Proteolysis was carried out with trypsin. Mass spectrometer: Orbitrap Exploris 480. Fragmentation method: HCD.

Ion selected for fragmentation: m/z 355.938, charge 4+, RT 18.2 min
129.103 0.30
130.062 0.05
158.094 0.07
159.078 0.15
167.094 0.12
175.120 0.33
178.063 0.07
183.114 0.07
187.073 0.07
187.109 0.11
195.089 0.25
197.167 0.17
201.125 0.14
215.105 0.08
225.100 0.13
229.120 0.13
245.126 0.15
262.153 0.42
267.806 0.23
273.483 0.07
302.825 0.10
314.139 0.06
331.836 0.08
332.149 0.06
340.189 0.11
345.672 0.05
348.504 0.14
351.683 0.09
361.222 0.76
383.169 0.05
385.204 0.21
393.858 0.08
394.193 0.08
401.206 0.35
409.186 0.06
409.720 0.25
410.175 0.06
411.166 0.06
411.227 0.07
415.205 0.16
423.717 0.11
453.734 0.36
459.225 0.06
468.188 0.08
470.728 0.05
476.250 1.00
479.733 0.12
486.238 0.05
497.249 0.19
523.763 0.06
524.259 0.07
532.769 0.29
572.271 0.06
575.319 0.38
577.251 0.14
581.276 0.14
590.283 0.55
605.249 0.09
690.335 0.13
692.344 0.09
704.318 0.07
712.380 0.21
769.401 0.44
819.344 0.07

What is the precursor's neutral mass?
The expression (m/z − 1.00728) × 4 evaluates to 1419.723 Da.

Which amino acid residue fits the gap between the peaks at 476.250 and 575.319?
A gap of 99.069 fits valine (V), residue mass 99.068.

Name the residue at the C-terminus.
R, arginine.

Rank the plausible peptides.
KLDASHGHVDVSR
Match confidence: 99%
Runners-up: n/a

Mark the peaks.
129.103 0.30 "unknown"
130.062 0.05 "unknown"
158.094 0.07 "y1-NH3"
159.078 0.15 "int AS"
167.094 0.12 "int HG-CO"
175.120 0.33 "y1"
178.063 0.07 "unknown"
183.114 0.07 "unknown"
187.073 0.07 "int DA"
187.109 0.11 "int VS"
195.089 0.25 "int HG"
197.167 0.17 "unknown"
201.125 0.14 "int LD-CO"
215.105 0.08 "int VD"
225.100 0.13 "int SH"
229.120 0.13 "int LD"
245.126 0.15 "y2-NH3"
262.153 0.42 "y2"
267.806 0.23 "unknown"
273.483 0.07 "unknown"
302.825 0.10 "y8³⁺"
314.139 0.06 "unknown"
331.836 0.08 "y9³⁺"
332.149 0.06 "int HGH"
340.189 0.11 "b3-NH3"
345.672 0.05 "unknown"
348.504 0.14 "unknown"
351.683 0.09 "precursor-NH3⁴⁺"
361.222 0.76 "y3"
383.169 0.05 "unknown"
385.204 0.21 "y7²⁺"
393.858 0.08 "y11³⁺"
394.193 0.08 "y11³⁺ 13C"
401.206 0.35 "int VDVS"
409.186 0.06 "int GHVD"
409.720 0.25 "unknown"
410.175 0.06 "unknown"
411.166 0.06 "int DASH"
411.227 0.07 "b4-NH3"
415.205 0.16 "b8-NH3²⁺"
423.717 0.11 "b8²⁺"
453.734 0.36 "y8²⁺"
459.225 0.06 "y4-NH3"
468.188 0.08 "unknown"
470.728 0.05 "unknown"
476.250 1.00 "y4"
479.733 0.12 "unknown"
486.238 0.05 "unknown"
497.249 0.19 "y9²⁺"
523.763 0.06 "y10-H2O²⁺"
524.259 0.07 "y10-NH3²⁺"
532.769 0.29 "y10²⁺"
572.271 0.06 "unknown"
575.319 0.38 "y5"
577.251 0.14 "unknown"
581.276 0.14 "y11-H2O²⁺"
590.283 0.55 "y11²⁺"
605.249 0.09 "unknown"
690.335 0.13 "unknown"
692.344 0.09 "b7-NH3"
704.318 0.07 "unknown"
712.380 0.21 "y6"
769.401 0.44 "y7"
819.344 0.07 "unknown"

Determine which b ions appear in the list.
b8.